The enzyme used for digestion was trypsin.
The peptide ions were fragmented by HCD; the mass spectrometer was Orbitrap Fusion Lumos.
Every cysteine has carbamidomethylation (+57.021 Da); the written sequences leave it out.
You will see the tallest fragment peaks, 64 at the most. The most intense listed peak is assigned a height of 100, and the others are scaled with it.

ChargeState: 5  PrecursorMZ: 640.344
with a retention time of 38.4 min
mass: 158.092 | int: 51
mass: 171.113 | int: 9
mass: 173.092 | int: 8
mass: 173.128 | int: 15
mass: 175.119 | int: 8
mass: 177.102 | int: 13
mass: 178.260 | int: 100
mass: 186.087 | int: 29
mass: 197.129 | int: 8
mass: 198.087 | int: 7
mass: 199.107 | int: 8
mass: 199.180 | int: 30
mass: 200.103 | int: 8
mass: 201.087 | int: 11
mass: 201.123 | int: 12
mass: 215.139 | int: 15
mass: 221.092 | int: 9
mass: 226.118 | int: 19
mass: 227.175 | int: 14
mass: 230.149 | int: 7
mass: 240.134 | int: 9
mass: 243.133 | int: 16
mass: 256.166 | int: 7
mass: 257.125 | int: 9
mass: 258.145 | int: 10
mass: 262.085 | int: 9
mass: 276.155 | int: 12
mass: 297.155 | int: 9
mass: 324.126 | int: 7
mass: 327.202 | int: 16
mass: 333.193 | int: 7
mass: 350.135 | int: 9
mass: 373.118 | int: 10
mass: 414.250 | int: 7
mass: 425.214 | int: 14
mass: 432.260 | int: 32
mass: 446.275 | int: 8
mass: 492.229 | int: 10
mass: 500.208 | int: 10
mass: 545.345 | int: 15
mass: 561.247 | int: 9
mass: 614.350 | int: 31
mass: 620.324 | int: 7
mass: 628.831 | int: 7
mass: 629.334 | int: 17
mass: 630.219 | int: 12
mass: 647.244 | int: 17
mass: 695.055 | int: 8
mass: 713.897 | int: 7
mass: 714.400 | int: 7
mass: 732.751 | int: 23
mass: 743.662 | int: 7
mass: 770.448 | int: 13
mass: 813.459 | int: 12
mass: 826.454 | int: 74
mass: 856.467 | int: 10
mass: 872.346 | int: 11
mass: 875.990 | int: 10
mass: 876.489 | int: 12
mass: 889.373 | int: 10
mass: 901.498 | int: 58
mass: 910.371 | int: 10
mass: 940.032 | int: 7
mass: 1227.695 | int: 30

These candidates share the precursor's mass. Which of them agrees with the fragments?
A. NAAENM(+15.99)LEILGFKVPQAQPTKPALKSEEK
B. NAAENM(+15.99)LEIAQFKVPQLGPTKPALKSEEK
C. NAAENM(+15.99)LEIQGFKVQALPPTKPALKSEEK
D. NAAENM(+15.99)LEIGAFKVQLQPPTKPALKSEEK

Best fit: A
Matched b and y fragment ions: 19 for A, 14 for B, 14 for C and 14 for D.

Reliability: 0.99
Explained peaks: y2 = 276.155, y4 = 492.229, y5 = 620.324, y8 = 901.498, y11 = 1227.695, y11(2+) = 614.350, y13(2+) = 713.897, y15(2+) = 826.454, y16(2+) = 875.990, y17(2+) = 940.032, y19(3+) = 695.055, y20(3+) = 732.751, y21(3+) = 770.448, y22(3+) = 813.459, b2 = 186.087, b3 = 257.125, b5 = 500.208, b6 = 647.244, b8 = 889.373, y2-H2O = 258.145, b6-NH3 = 630.219, b8-NH3 = 872.346, a2 = 158.092, int. LG = 171.113, int. AE-CO = 173.092, int. VP = 197.129, int. PT = 199.107, int. IL-CO = 199.180, int. QA = 200.103, int. AE = 201.087, int. LE-CO = 215.139, int. PQ = 226.118, int. IL = 227.175, int. TK = 230.149, int. LE = 243.133, int. NM(+15.99) = 262.085, int. PQA = 297.155, int. PTK = 327.202, int. GFK = 333.193, int. PQAQ = 425.214, int. GFKV = 432.260, int. LGFK = 446.275, y13(2+) 13C = 714.400, y16(2+) 13C = 876.489